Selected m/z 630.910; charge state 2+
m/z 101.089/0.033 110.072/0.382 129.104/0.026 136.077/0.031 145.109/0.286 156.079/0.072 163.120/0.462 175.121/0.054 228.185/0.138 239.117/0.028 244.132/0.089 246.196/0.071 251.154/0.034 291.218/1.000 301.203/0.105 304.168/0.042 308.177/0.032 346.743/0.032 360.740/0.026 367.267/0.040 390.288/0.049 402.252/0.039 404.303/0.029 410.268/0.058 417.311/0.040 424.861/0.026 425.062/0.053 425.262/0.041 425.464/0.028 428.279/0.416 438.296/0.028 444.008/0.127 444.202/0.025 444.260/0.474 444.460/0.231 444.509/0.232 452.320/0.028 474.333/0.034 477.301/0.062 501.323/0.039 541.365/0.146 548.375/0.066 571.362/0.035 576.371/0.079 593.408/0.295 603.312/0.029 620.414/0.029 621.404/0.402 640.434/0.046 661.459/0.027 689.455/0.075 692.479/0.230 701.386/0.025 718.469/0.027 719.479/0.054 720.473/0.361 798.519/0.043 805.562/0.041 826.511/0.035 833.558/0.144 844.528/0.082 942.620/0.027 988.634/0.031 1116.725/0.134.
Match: (+144.10)-K(+144.10)GFVLHK(+144.10), 0.99
PTMs: an iTRAQ 4-plex tag on the N-terminus, an iTRAQ 4-plex tag on K1 and an iTRAQ 4-plex tag on K7
Calculated mass: 1259.8079 Da
Intensity explained: 55%
Backbone bonds with an ion: 6 of 6
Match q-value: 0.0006
Protein: SERPINE1 mRNA-binding protein 1 (SERBP1, Q8NC51)
Position in protein: 321-327
Taxon: Homo sapiens
Stretches of unproven order: none
Peak assignments:
- y1, 291.218
- y2, 428.279
- y3, 541.365
- y4, 640.434
- y6, 844.528
- b1, 417.311
- b2, 474.333
- b3, 621.404
- b4, 720.473
- b4 2+, 360.740
- b5, 833.558
- y2-H2O, 410.268
- b6-NH3 2+, 477.301
- a3, 593.408
- a4, 692.479
- a5, 805.562
- internal LH, 251.154
- internal GFV, 304.168
- imm(H), 110.072
- whole tag, 145.109

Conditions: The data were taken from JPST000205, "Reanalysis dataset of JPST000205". The sample derives from Homo sapiens. Protein cleavage by trypsin. The spectra were recorded on LTQ Orbitrap Velos.